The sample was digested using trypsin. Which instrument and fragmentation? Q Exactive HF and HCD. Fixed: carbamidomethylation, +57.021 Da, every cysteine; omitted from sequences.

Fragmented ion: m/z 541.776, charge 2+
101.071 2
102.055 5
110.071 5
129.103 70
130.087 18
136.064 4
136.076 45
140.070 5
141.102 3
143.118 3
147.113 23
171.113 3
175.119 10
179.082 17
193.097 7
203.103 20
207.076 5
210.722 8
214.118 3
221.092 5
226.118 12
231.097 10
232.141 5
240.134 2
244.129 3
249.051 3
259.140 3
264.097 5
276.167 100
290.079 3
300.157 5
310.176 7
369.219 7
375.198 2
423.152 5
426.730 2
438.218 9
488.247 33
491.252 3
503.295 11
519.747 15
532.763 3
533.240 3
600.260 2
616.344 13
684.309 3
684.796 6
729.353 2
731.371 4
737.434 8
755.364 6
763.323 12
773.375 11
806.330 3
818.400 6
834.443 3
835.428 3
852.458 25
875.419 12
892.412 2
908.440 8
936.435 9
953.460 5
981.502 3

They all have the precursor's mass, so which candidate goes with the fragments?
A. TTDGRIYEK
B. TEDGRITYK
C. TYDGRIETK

Candidate B.

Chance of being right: 99%
Assignments: imm. E at 102.055 | y1-H2O at 129.103 | y1-NH3 at 130.087 | imm. Y at 136.076 | y1 at 147.113 | a2 at 203.103 | b2 at 231.097 | y2 at 310.176 | y6 2+ at 369.219 | y7 2+ at 426.730 | y8 2+ at 491.252 | y6 at 737.434 | b7-H2O at 755.364 | b7 at 773.375 | y7-H2O at 834.443 | y7-NH3 at 835.428 | y7 at 852.458 | b8 at 936.435 | y8 at 981.502